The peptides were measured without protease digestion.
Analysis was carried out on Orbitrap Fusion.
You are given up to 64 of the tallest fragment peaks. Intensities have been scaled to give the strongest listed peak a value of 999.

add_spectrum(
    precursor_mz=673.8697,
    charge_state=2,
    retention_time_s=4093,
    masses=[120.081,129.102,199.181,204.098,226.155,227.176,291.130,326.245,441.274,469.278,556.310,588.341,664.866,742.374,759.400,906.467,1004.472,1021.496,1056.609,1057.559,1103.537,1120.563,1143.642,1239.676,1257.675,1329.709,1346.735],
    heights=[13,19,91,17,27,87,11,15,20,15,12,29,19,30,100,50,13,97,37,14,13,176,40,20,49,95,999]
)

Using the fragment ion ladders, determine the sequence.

Taking the precursor at m/z 673.8697 with its charge of 2+, we get a neutral mass of 1345.725 Da.

y series from the C-terminal end, starting value H2O + H+ (19.018):
y2 204.098: +185.080 = possibly A + N, or G + Q
y3 291.130: +87.032 = S
y? 759.400: +468.270 = an open gap
y? 906.467: +147.067 = F
y? 1021.496: +115.029 = D
y? 1120.563: +99.067 = V
Beyond the last y ion, up to the whole peptide (MH+): 226.17 = perhaps L/I + L/I

b fragments, read from the N-terminus, starting with one proton (1.007):
b2 227.176: +226.169 = perhaps L/I + L/I
b3 326.245: +99.069 = V
b4 441.274: +115.029 = D
b5 588.341: +147.067 = F
b? 1056.609: +468.268 = an open gap
b? 1143.642: +87.033 = S
b? 1257.675: +114.033 = N
The whole peptide (MH+ - H2O) lies 71.05 above the last b ion, matching A

That gives [226.169]VDF[468.268]SNA; these steps do not settle the rest.

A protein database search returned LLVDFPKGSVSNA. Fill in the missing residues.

226.169 = LL (calculated 226.168)
468.268 = PKGSV (calculated 468.270)
The peptide's calculated mass is 1345.724 Da.

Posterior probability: 0.99
Marked peaks: {"1346.735": "prec", "1120.563": "y11", "759.400": "y8", "1021.496": "y10", "199.181": "a2", "227.176": "b2", "906.467": "y9", "1257.675": "b12", "1143.642": "b11", "1056.609": "b10", "742.374": "y8-NH3", "588.341": "b5", "226.155": "int PK", "1239.676": "b12-H2O", "441.274": "b4", "664.866": "prec-H2O^2+", "204.098": "y2", "326.245": "b3", "469.278": "int PKGSV", "1004.472": "y10-NH3", "1103.537": "y11-NH3", "120.081": "imm. F", "556.310": "int PKGSVS", "291.130": "y3"}